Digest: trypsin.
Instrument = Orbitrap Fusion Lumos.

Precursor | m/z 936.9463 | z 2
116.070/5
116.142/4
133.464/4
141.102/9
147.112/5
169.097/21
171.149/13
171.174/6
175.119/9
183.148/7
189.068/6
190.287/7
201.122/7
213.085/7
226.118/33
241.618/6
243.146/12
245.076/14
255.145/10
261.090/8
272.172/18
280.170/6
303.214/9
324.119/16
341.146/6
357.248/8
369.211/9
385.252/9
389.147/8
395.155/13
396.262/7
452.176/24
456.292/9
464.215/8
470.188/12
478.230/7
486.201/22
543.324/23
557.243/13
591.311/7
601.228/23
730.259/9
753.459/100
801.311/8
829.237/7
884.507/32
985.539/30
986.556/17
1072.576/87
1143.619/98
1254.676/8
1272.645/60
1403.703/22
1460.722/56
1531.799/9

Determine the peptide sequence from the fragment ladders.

A neutral mass of 1871.878 Da follows from the precursor at m/z 936.9463 with charge 2+.

Reading from the C-terminal end, the y series starts at water plus a proton (19.018):
y1 175.119: +156.101 = R
y2 272.172: +97.053 = P
y3 385.252: +113.080 = L/I
y4 456.292: +71.040 = A
y5 543.324: +87.032 = S
y7 753.459: +210.135 = a gap, perhaps L/I + P
y8 884.507: +131.048 = M
y9 985.539: +101.032 = T
y10 1072.576: +87.037 = S
y11 1143.619: +71.043 = A
y12 1272.645: +129.026 = E
y13 1403.703: +131.058 = M
y14 1460.722: +57.019 = G
From the final y ion to the whole peptide (MH+): 412.16 = a gap, not read here

b ions in order from the N-terminus, measured from a proton (1.007):
b2 245.076: +244.069 = a gap, perhaps D + E, or M(+15.99) + P
b(n) 470.188: +225.112 = a gap, perhaps P + Q
b(n) 601.228: +131.040 = M
b(n) 801.311: +200.083 = a gap, perhaps A + E

Joining the ladders at b 245.076 and y 1460.722: 168.09 = a gap, perhaps A + P

Partial sequence: [gap 244.069][gap 168.09]GMEASTM[gap 210.135]SALPR. I and L are not distinguished.

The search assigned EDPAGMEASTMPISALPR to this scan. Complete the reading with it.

The gap of 244.069 is ED, calculated 244.070.
The gap of 168.09 is PA, calculated 168.090.
The gap of 210.135 is PI, calculated 210.137.
Total: 1871.876 Da calculated, 1871.878 Da from the precursor.

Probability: 0.99
Marked peaks: [(753.459, "y(7)+"), (1143.619, "y(11)+"), (1072.576, "y(10)+"), (1272.645, "y(12)+"), (1460.722, "y(14)+"), (226.118, "int(PAG)"), (884.507, "y(8)+"), (985.539, "y(9)+"), (452.176, "b(5)-H2O+"), (601.228, "b(6)+"), (543.324, "y(5)+"), (1403.703, "y(13)+"), (486.201, "int(PAGME)"), (169.097, "int(PA)"), (272.172, "y(2)+"), (324.119, "b(3)-H2O+"), (245.076, "b(2)+"), (395.155, "b(4)-H2O+"), (470.188, "b(5)+"), (255.145, "y(2)-NH3+"), (141.102, "int(PA-CO)"), (385.252, "y(3)+"), (456.292, "y(4)+"), (175.119, "y(1)+"), (369.211, "int(PISA)"), (261.090, "int(ME)"), (801.311, "b(8)+"), (389.147, "int(AGME)"), (201.122, "int(IS)"), (213.085, "int(DP)"), (341.146, "int(DPAG)"), (189.068, "int(GM)")]